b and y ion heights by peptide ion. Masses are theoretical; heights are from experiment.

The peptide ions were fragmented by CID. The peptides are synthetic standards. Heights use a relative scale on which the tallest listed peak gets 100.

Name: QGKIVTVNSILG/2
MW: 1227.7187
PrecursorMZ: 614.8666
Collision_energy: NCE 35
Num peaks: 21
186.087 1 b2
189.123 11 y2
302.207 9 y3
314.182 6 b3
389.239 3 y4
420.751 2 b8++
427.266 7 b4
464.267 28 b9++
503.282 63 y5
520.809 76 b10++
526.335 40 b5
550.837 3 y11++
577.351 100 b11++
602.351 5 y6
627.382 7 b6
703.398 11 y7
726.451 22 b7
802.467 2 y8
840.494 11 b8
927.526 11 b9
1040.610 33 b10

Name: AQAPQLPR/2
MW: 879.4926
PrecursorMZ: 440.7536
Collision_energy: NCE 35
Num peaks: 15
175.119 7 y1
200.103 55 b2
271.140 55 b3
272.172 23 y2
305.687 6 y5++
341.206 16 y6++
368.193 2 b4
385.256 5 y3
405.235 5 y7++
496.251 3 b5
513.314 2 y4
609.336 13 b6
610.367 100 y5
681.404 94 y6
706.388 3 b7

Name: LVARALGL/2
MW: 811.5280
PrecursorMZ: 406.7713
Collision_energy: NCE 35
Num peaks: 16
132.102 3 y1
189.123 17 y2
213.160 30 b2
284.197 2 b3
302.207 2 y3
312.713 2 b6++
341.224 1 b7++
350.229 2 y7++
373.245 1 y4
440.298 2 b4
511.335 3 b5
529.346 4 y5
600.383 100 y6
624.419 31 b6
681.441 8 b7
699.451 5 y7

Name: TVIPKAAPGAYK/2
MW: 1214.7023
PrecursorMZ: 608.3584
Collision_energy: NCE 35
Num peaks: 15
201.123 14 b2
310.176 3 y2
314.207 5 b3
403.232 10 y8++
451.758 100 y9++
508.300 52 y10++
535.287 12 y5
557.835 1 y11++
677.362 25 y7
681.429 3 b7
805.457 6 y8
902.509 88 y9
906.541 3 b10
1015.594 6 y10
1069.604 3 b11

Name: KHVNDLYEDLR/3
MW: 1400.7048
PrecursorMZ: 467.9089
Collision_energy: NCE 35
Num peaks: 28
175.119 8 y1
183.118 2 b3++
202.119 1 y3++
240.140 1 b4++
266.161 5 b2
288.203 82 y2
297.653 17 b5++
348.172 50 y5++
354.195 68 b6++
365.230 10 b3
403.230 34 y3
404.714 14 y6++
435.727 51 b7++
462.227 11 y7++
479.272 3 b4
500.248 22 b8++
519.249 6 y8++
532.273 95 y4
557.762 65 b9++
568.783 6 y9++
594.299 22 b5
614.304 3 b10++
637.312 6 y10++
695.336 100 y5
707.383 36 b6
808.420 5 y6
870.447 8 b7
923.447 1 y7

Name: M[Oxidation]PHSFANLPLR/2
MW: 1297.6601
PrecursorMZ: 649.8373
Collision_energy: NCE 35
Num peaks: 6
385.256 2 y3
527.793 100 y9++
683.420 3 y6
830.488 7 y7
917.520 10 y8
1054.579 4 y9

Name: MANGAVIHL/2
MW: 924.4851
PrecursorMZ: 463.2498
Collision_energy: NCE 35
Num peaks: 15
203.085 34 b2
269.161 16 y2
317.128 13 b3
362.211 13 y7++
374.149 8 b4
382.245 22 y3
397.730 25 y8++
445.186 19 b5
481.313 35 y4
544.255 6 b6
552.350 16 y5
609.372 39 y6
657.339 4 b7
723.415 100 y7
794.452 27 y8

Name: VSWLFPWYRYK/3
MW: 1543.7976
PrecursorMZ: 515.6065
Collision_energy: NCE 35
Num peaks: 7
187.108 6 b2
456.740 2 y6++
486.271 3 b4
530.274 17 y7++
586.816 18 y8++
679.856 100 y9++
723.372 35 y10++

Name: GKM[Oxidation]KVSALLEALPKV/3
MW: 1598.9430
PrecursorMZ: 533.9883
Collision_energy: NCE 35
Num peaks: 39
186.124 4 b2
228.663 1 y4++
231.131 1 b4++
246.181 8 y2
280.665 2 b5++
324.181 2 b6++
328.703 2 y6++
333.159 2 b3
343.234 95 y3
359.699 5 b7++
385.245 15 y7++
416.241 32 b8++
441.787 9 y8++
456.318 32 y4
461.254 10 b4
472.784 60 b9++
477.305 5 y9++
520.821 1 y10++
527.355 21 y5
537.305 2 b10++
560.323 11 b5
572.823 33 b11++
629.365 100 b12++
634.403 3 y12++
647.354 7 b6
656.398 80 y6
677.892 7 b13++
707.921 35 y13++
718.392 11 b7
741.939 21 b14++
769.482 40 y7
771.968 4 y14++
831.476 23 b8
882.566 6 y8
944.560 8 b9
953.603 2 y9
1040.635 2 y10
1073.602 2 b10
1257.724 2 b12

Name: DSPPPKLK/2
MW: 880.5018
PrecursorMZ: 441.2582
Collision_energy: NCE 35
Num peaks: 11
147.113 1 y1
203.066 4 b2
340.229 100 y6++
368.205 1 b7++
383.745 34 y7++
388.292 1 y3
397.172 2 b4
485.345 4 y4
582.397 14 y5
679.450 13 y6
735.404 2 b7

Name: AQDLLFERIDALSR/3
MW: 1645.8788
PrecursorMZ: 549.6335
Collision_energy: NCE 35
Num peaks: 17
200.103 5 b2
315.130 5 b3
375.235 1 y3
415.746 4 y7++
428.214 3 b4
446.272 4 y4
480.267 6 y8++
487.259 3 b8++
541.298 3 b5
543.801 1 b9++
553.801 2 y9++
561.299 4 y5
601.314 2 b10++
610.343 22 y10++
666.885 15 y11++
674.383 2 y6
724.399 100 y12++

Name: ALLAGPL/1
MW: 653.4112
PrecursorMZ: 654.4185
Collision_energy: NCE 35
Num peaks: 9
229.155 52 y2
286.176 27 y3
298.213 15 b3
357.213 63 y4
369.250 42 b4
426.271 100 b5
470.297 70 y5
523.324 16 b6
583.381 4 y6